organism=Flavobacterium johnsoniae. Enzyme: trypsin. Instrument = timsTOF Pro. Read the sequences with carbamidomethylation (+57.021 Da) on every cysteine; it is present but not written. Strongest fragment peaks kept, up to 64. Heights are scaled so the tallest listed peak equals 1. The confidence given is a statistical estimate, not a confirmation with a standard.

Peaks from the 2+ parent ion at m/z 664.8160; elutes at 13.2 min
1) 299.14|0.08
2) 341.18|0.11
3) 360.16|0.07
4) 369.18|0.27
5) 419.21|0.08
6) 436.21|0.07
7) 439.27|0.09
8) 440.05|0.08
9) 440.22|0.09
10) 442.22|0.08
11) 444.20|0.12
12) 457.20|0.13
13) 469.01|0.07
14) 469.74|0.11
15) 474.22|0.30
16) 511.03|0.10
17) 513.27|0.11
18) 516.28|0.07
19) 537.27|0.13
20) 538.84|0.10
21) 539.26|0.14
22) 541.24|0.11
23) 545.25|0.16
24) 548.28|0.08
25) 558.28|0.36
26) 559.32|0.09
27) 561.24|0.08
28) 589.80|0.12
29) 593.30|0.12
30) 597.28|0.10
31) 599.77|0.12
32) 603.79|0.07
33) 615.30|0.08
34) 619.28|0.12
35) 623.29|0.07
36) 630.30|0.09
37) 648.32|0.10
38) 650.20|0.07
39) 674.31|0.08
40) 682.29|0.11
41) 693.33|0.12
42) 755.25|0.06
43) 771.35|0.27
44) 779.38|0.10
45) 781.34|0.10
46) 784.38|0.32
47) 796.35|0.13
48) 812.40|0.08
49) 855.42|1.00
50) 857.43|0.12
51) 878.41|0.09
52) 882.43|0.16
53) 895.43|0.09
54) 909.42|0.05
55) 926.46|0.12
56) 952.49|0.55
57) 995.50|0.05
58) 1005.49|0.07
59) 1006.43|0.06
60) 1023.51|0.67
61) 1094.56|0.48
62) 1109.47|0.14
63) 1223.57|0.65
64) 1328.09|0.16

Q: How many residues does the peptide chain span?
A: Residues: 14.

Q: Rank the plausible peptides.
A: KAEGTAPEAPAAES
Confidence: 99%
Lower-ranked matches: -

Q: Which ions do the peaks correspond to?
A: {"b4-NH3+": 369.18, "b9-H2O++": 419.21, "y5+": 474.22, "int(PEAPAA)": 537.27, "b12-NH3++": 539.26, "y6+": 545.25, "b6+": 558.28, "b13-NH3++": 603.79, "y7+": 674.31, "y8+": 771.35, "b8+": 784.38, "b9+": 855.42, "b10+": 952.49, "b11-H2O+": 1005.49, "b11+": 1023.51, "b12+": 1094.56, "b13+": 1223.57}

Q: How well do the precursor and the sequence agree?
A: Compared with the calculated m/z (664.8201), the error amounts to -6.1 ppm.

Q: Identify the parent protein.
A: Large ribosomal subunit protein bL17 (rplQ, A5FN14), residues 142 to 155.

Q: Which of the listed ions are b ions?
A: b6, b8, b9, b10, b11, b12 and b13.

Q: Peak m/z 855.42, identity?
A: The signal at m/z 855.42 corresponds to b9+, namely the first 9 residues (KAEGTAPEA), charge 1+.